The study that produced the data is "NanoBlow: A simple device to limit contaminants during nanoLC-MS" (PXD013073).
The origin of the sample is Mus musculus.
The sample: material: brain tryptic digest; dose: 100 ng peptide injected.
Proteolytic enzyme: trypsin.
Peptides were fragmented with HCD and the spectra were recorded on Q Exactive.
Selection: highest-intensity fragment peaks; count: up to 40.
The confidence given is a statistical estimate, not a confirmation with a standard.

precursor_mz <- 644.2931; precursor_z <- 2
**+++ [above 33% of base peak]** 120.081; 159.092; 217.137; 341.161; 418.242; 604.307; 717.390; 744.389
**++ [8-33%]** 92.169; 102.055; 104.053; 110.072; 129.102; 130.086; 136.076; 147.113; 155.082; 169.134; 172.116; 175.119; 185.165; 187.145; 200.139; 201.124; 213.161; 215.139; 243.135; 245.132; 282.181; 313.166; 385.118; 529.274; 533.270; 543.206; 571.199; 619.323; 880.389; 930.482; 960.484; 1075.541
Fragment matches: y1 (175.12); y4 (418.24); y5 (533.27); y6 (604.31); y7 (717.39); y9 (960.48); y10++ (529.27); b4 (385.12); b5 (571.20); a5 (543.21); internal-PG (155.08); internal-PGW (341.16); imm W (159.09)
Best candidate: C[Pyro-carbamidomethyl]SPGWLADGSVR (75%)
Neutral mass: 1286.572 Da